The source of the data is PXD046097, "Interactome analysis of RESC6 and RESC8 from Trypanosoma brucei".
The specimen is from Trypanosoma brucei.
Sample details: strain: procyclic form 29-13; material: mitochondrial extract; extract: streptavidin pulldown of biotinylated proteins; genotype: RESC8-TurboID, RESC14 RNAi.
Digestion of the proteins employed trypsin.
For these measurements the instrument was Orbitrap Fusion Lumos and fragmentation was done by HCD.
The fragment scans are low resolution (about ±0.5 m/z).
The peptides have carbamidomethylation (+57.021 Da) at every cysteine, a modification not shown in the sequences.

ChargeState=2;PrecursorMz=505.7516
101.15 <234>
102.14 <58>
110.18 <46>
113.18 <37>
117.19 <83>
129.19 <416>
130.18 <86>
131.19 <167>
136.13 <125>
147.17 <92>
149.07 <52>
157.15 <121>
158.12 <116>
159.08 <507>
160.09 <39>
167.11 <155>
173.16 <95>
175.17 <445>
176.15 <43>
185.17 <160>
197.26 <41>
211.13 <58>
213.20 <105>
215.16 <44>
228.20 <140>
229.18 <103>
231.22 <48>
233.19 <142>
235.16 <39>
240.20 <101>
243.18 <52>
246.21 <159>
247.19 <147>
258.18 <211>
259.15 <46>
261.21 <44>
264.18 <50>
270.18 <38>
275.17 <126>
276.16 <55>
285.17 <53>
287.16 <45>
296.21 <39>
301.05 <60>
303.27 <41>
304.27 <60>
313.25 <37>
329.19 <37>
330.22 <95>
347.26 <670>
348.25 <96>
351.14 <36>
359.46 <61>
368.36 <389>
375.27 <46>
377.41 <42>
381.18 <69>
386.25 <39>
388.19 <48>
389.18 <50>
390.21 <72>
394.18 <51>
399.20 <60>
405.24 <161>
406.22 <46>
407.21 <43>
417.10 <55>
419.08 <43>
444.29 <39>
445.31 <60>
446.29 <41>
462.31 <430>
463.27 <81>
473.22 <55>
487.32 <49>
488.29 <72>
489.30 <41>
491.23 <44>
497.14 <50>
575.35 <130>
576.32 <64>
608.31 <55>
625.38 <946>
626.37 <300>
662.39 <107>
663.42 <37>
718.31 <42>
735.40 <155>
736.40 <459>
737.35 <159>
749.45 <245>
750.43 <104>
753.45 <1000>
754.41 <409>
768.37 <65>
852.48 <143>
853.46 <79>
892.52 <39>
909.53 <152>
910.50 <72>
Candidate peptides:
1. TGVQYDTAR | 99%
Modifications: none | Molecular formula: C42H67N13O16 | Backbone bonds with an ion: 8 of 8 | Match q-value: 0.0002 | Protein match: Prokaryotic-type class I peptide chain release factors domain-containing protein (Tb10.70.7440, Q38CG3) | Taxon: Trypanosoma brucei | Neutral mass: 1009.489 Da | Order not fixed by the main ion series: none
Explained peaks: a2 at 131.19, Imm-Y at 136.13, y1-H2O at 157.15, b2 at 159.08, y1 at 175.17, y2-H2O at 228.20, b3-H2O at 240.20, y2 at 246.21, b3 at 258.18, y3-NH3 at 330.22, y3 at 347.26, b4 at 386.25, y4-H2O at 444.29, y4-NH3 at 445.31, y4 at 462.31, y4 iso1 at 463.27, y5-NH3 at 608.31, y5 at 625.38, y5 iso1 at 626.37, y6-H2O at 735.40, y6-NH3 at 736.40, y6-NH3 iso1 at 737.35, y6 at 753.45, y6 iso1 at 754.41, y7 at 852.48, y7 iso1 at 853.46, y8 at 909.53, y8 iso1 at 910.50